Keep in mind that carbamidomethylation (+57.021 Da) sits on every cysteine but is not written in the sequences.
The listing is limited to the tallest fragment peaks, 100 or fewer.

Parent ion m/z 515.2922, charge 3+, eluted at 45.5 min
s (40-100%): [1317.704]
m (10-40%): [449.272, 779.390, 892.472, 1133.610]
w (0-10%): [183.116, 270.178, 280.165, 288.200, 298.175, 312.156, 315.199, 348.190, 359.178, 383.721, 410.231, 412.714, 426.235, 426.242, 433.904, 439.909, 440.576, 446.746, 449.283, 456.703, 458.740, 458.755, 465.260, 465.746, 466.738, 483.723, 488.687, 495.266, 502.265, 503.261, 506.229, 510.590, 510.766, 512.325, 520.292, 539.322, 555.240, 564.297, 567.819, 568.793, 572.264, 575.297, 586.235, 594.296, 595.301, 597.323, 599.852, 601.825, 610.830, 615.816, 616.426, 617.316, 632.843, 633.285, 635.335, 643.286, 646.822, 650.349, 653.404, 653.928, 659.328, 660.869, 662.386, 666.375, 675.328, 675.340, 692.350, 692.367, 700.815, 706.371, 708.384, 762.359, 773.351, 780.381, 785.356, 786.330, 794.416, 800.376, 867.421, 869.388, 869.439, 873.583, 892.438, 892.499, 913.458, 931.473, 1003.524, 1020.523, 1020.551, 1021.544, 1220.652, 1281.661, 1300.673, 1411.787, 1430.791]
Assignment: ILPSLQLSQDSSKK
Confidence in the match: very strong
Modifications: none
Precursor error: -4.5 ppm
Explained intensity: 59%
Cleavages seen: 10 of 13
Cleavage: one end was not made by the enzyme
Order taken from the database: S11-K14
Fragment matches:
mz,ion
449.272,y(4)
564.297,y(5)
692.350,y(6)
779.390,y(7)
892.472,y(8)
446.746,y(8)^2+
1020.523,y(9)
510.766,y(9)^2+
1133.610,y(10)
1220.652,y(11)
610.830,y(11)^2+
1317.704,y(12)
1430.791,y(13)
675.328,y(6)-NH3
762.359,y(7)-NH3
1003.524,y(9)-NH3
502.265,y(9)-NH3^2+
601.825,y(11)-H2O^2+
1300.673,y(12)-NH3
650.349,y(12)-H2O^2+
280.165,int(LPS-H2O)
298.175,int(LPS)
426.235,int(PSLQ)
539.322,int(PSLQL)

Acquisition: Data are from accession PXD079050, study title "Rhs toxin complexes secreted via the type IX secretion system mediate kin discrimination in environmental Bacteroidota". The origin of the sample is Chryseobacterium nematophagum. Sample details: material: culture supernatant (secreted proteins); genotype: wild type; time: overnight culture; extract: TCA precipitation. The proteins underwent trypsin digestion. Which instrument? timsTOF HT.